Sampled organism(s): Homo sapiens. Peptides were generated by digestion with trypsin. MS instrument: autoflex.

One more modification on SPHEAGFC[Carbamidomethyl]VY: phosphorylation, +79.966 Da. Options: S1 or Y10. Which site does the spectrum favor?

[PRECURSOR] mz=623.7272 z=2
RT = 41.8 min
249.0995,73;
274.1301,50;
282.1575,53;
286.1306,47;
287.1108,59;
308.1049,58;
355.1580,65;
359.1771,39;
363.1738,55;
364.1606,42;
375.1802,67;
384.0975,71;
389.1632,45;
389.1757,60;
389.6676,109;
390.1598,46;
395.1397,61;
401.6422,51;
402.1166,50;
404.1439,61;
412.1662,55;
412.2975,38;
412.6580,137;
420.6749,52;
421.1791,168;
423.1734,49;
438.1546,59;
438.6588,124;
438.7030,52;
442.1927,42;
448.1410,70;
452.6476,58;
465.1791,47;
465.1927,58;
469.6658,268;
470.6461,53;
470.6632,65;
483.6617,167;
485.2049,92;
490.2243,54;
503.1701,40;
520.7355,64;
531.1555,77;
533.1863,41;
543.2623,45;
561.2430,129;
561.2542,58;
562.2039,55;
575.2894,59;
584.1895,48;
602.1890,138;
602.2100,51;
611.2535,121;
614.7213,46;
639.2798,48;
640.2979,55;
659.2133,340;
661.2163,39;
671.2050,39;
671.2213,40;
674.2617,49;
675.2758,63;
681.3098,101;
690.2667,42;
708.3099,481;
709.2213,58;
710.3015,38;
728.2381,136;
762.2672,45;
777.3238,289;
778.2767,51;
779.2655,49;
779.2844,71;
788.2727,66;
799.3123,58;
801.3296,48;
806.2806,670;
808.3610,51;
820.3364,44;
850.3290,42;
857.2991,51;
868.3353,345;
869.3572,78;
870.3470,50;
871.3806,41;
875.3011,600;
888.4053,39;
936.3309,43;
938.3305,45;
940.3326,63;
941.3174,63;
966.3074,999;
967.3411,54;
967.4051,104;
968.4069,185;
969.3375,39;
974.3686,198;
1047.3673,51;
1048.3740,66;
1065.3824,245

Site assignment: S1 (S[Phospho]PHEAGFC[Carbamidomethyl]VY). Fits S1, not Y10: b6 at 659.2133, b7 at 806.2806 and b8 at 966.3074.

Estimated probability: 99%
Assigned peaks: 364.1606 [PHE internal], 384.0975 [b3-18], 402.1166 [b3], 483.6617 [b8^2], 531.1555 [b4], 533.1863 [b9^2], 561.2430 [b6-98], 584.1895 [b5-18], 602.1890 [b5], 614.7213 [parent-18^2], 639.2798 [PHEAGF internal], 659.2133 [b6], 708.3099 [b7-98], 788.2727 [b7-18], 806.2806 [b7], 868.3353 [b8-98], 966.3074 [b8], 967.4051 [b9-98], 1047.3673 [b9-18], 1048.3740 [b9-18 isotope], 1065.3824 [b9]